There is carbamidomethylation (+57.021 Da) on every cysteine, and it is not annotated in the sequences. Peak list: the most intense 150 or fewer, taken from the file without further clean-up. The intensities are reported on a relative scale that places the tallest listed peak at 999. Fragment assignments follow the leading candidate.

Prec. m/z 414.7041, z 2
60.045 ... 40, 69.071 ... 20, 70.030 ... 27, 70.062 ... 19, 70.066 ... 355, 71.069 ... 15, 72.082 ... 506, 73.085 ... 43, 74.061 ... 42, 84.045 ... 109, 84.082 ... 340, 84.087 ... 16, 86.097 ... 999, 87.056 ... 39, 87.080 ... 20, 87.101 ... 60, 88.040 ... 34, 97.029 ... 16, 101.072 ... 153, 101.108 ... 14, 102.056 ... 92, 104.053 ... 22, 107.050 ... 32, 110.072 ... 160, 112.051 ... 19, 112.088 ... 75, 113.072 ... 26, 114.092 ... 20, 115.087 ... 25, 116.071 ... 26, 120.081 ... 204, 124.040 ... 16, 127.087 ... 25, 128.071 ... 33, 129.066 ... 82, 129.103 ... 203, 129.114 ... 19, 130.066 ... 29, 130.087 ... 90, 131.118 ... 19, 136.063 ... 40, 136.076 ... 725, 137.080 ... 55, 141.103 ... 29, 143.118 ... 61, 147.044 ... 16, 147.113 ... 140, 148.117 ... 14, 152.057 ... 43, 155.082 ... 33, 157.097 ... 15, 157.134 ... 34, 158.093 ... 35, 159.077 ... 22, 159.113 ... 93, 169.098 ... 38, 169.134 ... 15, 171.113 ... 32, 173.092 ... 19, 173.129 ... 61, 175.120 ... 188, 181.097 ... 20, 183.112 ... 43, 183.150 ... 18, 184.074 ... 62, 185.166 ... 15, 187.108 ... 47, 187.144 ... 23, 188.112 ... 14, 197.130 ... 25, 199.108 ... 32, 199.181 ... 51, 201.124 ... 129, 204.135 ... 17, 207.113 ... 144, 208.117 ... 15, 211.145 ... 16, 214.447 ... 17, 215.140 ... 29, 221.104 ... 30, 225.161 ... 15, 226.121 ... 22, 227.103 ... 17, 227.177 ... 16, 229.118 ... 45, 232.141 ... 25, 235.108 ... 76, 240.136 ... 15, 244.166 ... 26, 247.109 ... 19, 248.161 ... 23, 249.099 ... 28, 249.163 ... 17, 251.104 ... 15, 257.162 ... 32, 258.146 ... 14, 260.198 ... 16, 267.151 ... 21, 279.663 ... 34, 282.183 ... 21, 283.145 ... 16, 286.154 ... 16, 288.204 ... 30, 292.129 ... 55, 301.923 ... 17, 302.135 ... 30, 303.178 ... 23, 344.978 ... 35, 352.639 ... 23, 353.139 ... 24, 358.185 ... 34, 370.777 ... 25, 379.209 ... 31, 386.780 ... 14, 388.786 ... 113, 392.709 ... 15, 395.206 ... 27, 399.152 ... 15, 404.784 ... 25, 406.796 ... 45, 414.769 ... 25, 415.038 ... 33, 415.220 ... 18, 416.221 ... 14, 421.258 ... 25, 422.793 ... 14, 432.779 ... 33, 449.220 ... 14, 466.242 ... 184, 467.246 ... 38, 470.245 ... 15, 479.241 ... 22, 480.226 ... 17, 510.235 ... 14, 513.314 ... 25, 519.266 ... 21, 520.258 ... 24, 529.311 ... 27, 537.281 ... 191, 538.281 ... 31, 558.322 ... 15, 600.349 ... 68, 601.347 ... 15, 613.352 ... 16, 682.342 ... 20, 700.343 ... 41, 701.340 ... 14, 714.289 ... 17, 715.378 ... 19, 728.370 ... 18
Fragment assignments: 175.12 -> y1 +R, 232.14 -> y2 +G, 379.21 -> y3 +F, 466.24 -> y4 +S, 537.28 -> y5 +A, 700.34 -> y6 +Y, 129.07 -> b2 +GA, 292.13 -> b3 +Y, 158.09 -> y1-NH3, 449.22 -> y4-NH3, 519.27 -> y5-H2O, 520.26 -> y5-NH3, 101.07 -> a2, 60.05 -> Imm-S, 112.09 -> Imm-R-NH3, 120.08 -> Imm-F, 129.11 -> Imm-R, 136.08 -> Imm-Y, 137.08 -> Imm-Y isotope, 467.25 -> y4 isotope, 538.28 -> y5 isotope, 701.34 -> y6 isotope
First choice: GAYASFGR
Probability: 99%
PTMs: none; Molecular formula: C37H53N11O11; Theoretical neutral mass: 827.3926 Da; Precursor mass error: +1.3 ppm; Protein match: Transcription factor E2-alpha (TCF3, P15923)

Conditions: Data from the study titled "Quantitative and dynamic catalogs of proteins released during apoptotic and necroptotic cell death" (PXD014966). Organism(s): Homo sapiens. Recorded for this sample: time: 3 h; method: label-free. Digest: trypsin. The peptide ions were fragmented by HCD.